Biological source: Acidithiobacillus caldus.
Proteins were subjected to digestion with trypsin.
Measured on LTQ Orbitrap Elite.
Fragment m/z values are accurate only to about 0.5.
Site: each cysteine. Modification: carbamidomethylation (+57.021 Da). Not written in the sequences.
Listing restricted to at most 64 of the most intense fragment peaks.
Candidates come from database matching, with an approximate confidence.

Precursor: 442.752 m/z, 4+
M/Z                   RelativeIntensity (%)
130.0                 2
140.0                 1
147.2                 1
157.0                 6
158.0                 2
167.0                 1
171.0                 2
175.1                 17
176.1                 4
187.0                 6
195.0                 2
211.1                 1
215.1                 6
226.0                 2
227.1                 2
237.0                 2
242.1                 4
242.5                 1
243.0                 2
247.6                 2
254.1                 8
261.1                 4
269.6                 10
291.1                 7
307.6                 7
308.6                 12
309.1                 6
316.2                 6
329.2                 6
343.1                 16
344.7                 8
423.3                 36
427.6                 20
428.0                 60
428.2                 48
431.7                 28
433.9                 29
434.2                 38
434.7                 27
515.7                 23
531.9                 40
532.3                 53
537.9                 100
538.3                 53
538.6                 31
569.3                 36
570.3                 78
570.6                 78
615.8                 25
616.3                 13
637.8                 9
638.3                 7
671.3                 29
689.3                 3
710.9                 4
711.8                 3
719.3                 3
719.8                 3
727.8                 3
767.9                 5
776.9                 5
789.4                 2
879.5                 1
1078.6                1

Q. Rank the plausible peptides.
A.
#1 RPQRVTSALAGHYRR	0.99

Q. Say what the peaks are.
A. 175.1 = y1; 247.6 = y3^2; 316.2 = y4^2; 344.7 = y5^2; 515.7 = y9^2; 615.8 = y11^2; 537.9 = y14^3; 254.1 = b2; 538.3 = b4; 269.6 = b4^2; 569.3 = b11^2; 637.8 = b12^2; 719.3 = b13^2; 157.0 = y1-18; 671.3 = y5-17; 531.9 = b10-18^2 or b14^3

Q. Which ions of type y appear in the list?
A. y1, y3, y4, y5, y9, y11 and y14.

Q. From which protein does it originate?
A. Large ribosomal subunit protein uL3 (rplC, A0A1E7YTU7), residues 57 to 71.

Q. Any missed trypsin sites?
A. 2 in total, after R4 and R14.

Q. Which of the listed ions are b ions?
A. b2, b4, b11, b12 and b13.